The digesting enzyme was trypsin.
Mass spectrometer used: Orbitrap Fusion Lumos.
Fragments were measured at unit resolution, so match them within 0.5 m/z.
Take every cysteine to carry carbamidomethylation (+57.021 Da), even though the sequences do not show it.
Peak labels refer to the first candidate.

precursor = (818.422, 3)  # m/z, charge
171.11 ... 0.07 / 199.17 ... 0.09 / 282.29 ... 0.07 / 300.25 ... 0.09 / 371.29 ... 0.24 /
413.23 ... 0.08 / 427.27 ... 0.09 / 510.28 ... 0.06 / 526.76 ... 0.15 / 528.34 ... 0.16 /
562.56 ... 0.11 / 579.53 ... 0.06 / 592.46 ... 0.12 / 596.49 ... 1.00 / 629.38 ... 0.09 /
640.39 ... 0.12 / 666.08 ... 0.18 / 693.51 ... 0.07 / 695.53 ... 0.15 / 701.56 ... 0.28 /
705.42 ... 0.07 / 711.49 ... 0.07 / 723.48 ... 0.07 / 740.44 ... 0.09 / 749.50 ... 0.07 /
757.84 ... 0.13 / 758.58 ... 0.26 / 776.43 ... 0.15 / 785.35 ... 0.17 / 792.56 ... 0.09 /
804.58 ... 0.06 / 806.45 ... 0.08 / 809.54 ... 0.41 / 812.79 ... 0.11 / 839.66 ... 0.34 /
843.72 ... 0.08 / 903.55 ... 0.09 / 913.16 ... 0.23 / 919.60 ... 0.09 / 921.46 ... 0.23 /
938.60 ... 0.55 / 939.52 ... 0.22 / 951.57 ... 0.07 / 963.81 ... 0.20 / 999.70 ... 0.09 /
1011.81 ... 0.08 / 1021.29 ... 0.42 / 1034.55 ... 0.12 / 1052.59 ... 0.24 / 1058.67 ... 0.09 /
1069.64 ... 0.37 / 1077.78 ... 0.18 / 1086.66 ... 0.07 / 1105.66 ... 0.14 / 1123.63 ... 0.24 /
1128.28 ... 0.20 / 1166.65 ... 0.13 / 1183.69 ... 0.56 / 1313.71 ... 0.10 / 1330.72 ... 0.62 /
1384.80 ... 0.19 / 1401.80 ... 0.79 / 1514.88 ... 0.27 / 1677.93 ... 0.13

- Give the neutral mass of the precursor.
  Taking the proton mass 1.00728 off the m/z and then multiplying by 3 gives 2452.244 Da.

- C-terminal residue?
  R = arginine.

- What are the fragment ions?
  371.29 is y3; 596.49 is y5; 695.53 is y6; 809.54 is y7; 938.60 is y8; 1069.64 is y9; 1183.69 is y10; 592.46 is y10²⁺; 1330.72 is y11; 666.08 is y11²⁺; 1401.80 is y12; 701.56 is y12²⁺; 1514.88 is y13; 757.84 is y13²⁺; 1677.93 is y14; 839.66 is y14²⁺; 913.16 is y15²⁺; 963.81 is y16²⁺; 1021.29 is y17²⁺; 1077.78 is y18²⁺; 1128.28 is y19²⁺; 199.17 is b2; 300.25 is b3; 413.23 is b4; 528.34 is b5; 629.38 is b6; 776.43 is b7; 1052.59 is b9; 1123.63 is b10; 562.56 is b10²⁺; 758.58 is b13²⁺; 579.53 is y5-NH3; 792.56 is y7-NH3; 1166.65 is y10-NH3; 1313.71 is y11-NH3; 282.29 is b3-H2O; 510.28 is b5-H2O; 921.46 is b8-H2O; 1034.55 is b9-H2O; 1105.66 is b10-H2O; 171.11 is a2; 1384.80 is b12 or y12-NH3; 812.79 is precursor-H2O³⁺

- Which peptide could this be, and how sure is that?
    TPTIDTFYIAFNMENVPKPVR 99%